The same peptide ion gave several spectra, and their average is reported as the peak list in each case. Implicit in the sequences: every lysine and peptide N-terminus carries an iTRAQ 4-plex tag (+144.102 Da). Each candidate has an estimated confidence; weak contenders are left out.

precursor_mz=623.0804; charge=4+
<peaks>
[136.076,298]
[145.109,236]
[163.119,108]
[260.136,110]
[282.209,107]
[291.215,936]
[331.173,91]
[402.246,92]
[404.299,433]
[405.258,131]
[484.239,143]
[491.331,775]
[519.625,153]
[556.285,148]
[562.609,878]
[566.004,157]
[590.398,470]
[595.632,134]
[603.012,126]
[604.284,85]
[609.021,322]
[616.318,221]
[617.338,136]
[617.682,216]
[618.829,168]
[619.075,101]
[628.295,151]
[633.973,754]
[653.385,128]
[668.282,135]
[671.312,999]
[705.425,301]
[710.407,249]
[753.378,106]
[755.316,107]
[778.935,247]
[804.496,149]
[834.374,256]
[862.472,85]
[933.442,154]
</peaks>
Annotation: 671.312 (b5); 291.215 (y1); 562.609 (b12^3+); 491.331 (y3); 633.973 (b14^3+); 590.398 (y4); 404.299 (y2); 705.425 (y5); 136.076 (immonium Y); 834.374 (b6); 710.407 (y10^2+); 778.935 (y11^2+); 145.109 (intact tag); 616.318 (int(NKND)); 618.829 (prec-NH3^4+); 933.442 (b7); 519.625 (y11^3+); 804.496 (y6); 556.285 (b4); 595.632 (b13^3+); 653.385 (y9^2+); 260.136 (b1); 619.075 (prec-NH3^4+ iso1); 331.173 (b2)
ID: DAPQDYVHNKNDVDVSLK (99%)
Mods: only the fixed ones; Calculated mass: 2488.2923 Da

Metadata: Taxonomy: Plasmodium falciparum. These are HCD spectra.